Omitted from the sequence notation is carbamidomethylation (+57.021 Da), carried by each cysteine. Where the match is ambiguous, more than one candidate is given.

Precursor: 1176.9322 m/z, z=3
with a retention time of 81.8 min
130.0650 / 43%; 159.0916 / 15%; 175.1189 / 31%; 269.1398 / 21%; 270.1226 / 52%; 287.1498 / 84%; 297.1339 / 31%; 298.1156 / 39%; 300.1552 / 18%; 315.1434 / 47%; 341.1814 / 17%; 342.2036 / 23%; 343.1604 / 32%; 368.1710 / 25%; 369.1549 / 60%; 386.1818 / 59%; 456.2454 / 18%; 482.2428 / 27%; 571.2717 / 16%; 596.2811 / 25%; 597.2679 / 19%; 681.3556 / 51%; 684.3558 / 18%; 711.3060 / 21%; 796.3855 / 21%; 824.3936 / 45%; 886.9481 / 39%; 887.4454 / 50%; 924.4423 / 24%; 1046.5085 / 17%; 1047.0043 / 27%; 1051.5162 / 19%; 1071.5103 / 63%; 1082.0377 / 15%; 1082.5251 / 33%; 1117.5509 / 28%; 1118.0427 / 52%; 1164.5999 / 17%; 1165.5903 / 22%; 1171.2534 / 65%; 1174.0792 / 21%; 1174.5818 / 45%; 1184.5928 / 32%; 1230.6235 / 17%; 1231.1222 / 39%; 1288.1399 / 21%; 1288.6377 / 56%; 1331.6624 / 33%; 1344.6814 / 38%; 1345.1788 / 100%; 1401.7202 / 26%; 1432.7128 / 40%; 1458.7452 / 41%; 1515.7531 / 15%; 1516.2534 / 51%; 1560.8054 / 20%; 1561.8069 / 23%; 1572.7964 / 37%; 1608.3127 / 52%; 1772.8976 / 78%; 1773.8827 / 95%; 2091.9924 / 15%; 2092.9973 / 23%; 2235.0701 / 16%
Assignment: QWALDNILDIIAAGFDPDKTFIFQDTEYIR, 99%
Precursor mass error: +3.8 ppm
Backbone bonds with an ion: 19 of 29
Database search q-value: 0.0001
Residues whose order the peaks leave open: Q1-W2, D5-I7, G14-D16, P17-D18, T26-I29
Peaks accounted for: 175.12: y1; 681.36: y5; 341.18: y5 2+; 796.39: y6; 924.44: y7; 1071.51: y8; 1184.59: y9; 1331.66: y10; 1432.71: y11; 1560.81: y12; 1772.90: y14; 886.95: y14 2+; 2091.99: y17; 1046.51: y17 2+; 1117.55: y19 2+; 1174.08: y20 2+; 1230.62: y21 2+; 1288.14: y22 2+; 1344.68: y23 2+; 1515.75: y26 2+; 315.14: b2; 386.18: b3; 297.13: b2-H2O; 298.12: b2-NH3; 368.17: b3-H2O; 369.15: b3-NH3; 482.24: b4-NH3; 596.28: b5-H2O; 597.27: b5-NH3; 711.31: b6-NH3; 824.39: b7-NH3; 1051.52: b9-H2O; 1164.60: b10-H2O; 1165.59: b10-NH3; 287.15: a2; 1171.25: p-NH3 3+; 300.16: internal ALD; 342.20: internal ILD; 343.16: internal LDN; 456.25: internal LDNI; 159.09: imm(W); 887.45: y14 2+ isotope; 1047.00: y17 2+ isotope; 1118.04: y19 2+ isotope; 1174.58: y20 2+ isotope; 1231.12: y21 2+ isotope; 1288.64: y22 2+ isotope; 1345.18: y23 2+ isotope; 1516.25: y26 2+ isotope; 1561.81: y12 isotope; 2093.00: y17 isotope

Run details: Recorded for this sample: organism: Metallosphaera javensis; material: whole cells; treatment: none (host monoculture). Digestion was done with trypsin. Mass spectrometer Orbitrap Exploris 480, fragmentation HCD.